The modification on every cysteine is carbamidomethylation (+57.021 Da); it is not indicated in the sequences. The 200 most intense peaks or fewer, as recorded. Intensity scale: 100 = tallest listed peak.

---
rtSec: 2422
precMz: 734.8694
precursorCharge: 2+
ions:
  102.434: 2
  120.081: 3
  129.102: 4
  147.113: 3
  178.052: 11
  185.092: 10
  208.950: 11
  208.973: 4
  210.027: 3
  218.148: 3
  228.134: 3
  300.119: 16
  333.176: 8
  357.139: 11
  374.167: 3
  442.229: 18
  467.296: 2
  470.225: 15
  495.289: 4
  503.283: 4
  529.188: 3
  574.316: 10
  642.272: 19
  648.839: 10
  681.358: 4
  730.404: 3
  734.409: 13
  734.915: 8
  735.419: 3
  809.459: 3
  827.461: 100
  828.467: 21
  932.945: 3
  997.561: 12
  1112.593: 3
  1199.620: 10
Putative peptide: GDPSDGLPGVAGIGEK - confident, 99%
Formula: C62H101N17O24
Calculated mass: 1467.7205 Da
Share of listed intensity explained: 75%
Backbone bonds with an ion: 11 of 15
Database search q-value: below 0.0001
Source protein: 5'-3' exonuclease (RAM_24810, A0A9R0UA96)
Position in protein: 202-217
Precursor neutral mass: 1467.724 Da
Order taken from the database: G1-D2, G9-V10, G12-I13, G14-E15
Fragment matches: 147.113 (y1); 333.176 (y3); 503.283 (y5); 574.316 (y6); 730.404 (y8); 827.461 (y9); 997.561 (y11); 1112.593 (y12); 1199.620 (y13); 648.839 (y14++); 357.139 (b4); 529.188 (b6); 642.272 (b7); 129.102 (y1-H2O); 809.459 (y9-H2O); 185.092 (int(PS)); 228.134 (int(GVA)); 300.119 (int(DPS)); 470.225 (int(PSDGL)); 495.289 (int(PGVAGI)); 828.467 (y9 iso1)

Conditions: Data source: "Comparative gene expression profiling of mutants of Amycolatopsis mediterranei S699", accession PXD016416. Source organism: Amycolatopsis mediterranei S699. The digestion used trypsin. The mass spectrometer was Q Exactive.